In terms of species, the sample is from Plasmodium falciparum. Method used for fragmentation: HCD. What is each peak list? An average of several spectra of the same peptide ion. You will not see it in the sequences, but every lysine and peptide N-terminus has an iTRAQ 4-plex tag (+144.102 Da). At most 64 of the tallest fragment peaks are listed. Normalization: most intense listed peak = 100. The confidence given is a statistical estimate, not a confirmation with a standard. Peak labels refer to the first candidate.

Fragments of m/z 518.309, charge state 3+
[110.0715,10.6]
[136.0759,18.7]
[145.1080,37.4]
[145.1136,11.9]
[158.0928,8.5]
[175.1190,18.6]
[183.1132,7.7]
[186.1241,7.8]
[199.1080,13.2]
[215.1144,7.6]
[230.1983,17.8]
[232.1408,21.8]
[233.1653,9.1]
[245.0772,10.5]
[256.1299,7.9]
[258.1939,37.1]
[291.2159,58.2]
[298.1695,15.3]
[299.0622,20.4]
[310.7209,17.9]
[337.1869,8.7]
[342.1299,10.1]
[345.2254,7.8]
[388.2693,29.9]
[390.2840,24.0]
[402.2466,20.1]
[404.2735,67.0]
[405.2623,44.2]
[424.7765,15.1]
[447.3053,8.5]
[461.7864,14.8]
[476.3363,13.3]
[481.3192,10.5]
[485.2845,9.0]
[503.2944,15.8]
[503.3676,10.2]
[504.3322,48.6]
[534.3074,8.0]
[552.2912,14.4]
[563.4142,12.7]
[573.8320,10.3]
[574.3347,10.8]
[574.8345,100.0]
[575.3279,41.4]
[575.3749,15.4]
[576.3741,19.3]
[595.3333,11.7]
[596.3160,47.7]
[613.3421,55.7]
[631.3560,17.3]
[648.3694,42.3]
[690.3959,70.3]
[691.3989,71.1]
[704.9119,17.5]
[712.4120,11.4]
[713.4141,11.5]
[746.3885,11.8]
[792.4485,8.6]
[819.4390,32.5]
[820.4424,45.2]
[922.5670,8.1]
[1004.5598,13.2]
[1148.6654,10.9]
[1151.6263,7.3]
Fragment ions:
291.2159	y1 +K
563.4142	y2 +K
404.2735	y4++ +ML
922.5670	y5 +D
461.7864	y5++
1148.6654	y7 +PE
574.8345	y7++
648.3694	y8++ +F
258.1939	b1 +I
405.2623	b2 +F
631.3560	b4 +PE
746.3885	b5 +D
230.1983	a1
342.1299	int. PED
145.1080	cleaved tag
575.3279	y7++ isotope
ID: IFPEDMLKK
Posterior probability: 99%
Mods: only the fixed ones | Formula: C64[13C]9H121N14[15N]3O17S